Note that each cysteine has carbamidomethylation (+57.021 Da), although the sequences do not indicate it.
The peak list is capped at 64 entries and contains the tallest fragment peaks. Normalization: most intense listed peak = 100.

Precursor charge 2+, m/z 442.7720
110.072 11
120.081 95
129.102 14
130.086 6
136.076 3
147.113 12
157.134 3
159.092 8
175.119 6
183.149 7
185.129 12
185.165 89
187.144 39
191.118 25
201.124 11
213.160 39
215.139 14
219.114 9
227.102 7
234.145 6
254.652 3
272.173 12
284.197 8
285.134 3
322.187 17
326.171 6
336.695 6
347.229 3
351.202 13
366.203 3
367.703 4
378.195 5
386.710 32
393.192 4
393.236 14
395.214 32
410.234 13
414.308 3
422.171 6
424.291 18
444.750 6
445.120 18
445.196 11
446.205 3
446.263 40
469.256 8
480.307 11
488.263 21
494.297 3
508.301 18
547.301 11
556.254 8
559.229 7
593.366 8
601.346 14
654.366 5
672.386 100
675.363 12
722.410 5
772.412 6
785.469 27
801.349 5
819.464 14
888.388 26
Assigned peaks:
m/z 110.072: Imm-H
m/z 120.081: Imm-F
m/z 129.102: y1-H2O
m/z 130.086: y1-NH3
m/z 147.113: y1
m/z 157.134: int(LA-CO)
m/z 185.129: int(LA)
m/z 185.165: a2
m/z 213.160: b2
m/z 284.197: b3
m/z 285.134: int(HF)
m/z 322.187: int(AIH)
m/z 336.695: y6^2
m/z 351.202: y3
m/z 393.236: y7^2
m/z 469.256: int(AIHF)
m/z 488.263: y4
m/z 601.346: y5
m/z 672.386: y6
m/z 785.469: y7
Possible identities:
1. VLAIHFGK	99%
Calculated mass: 883.5280 Da
Precursor mass error: +1.7 ppm
Backbone bonds with an ion: 6 of 7
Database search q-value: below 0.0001
Peptide ends: one end was not made by the enzyme
Order taken from the database: F6-G7

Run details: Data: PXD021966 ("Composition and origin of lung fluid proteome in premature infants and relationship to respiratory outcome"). Sample species: Homo sapiens. Sample conditions: material: tracheal aspirate; clinical group: intubated premature infant with lung injury. Digestion protease: trypsin. Note that the data were acquired on Q Exactive with HCD fragmentation.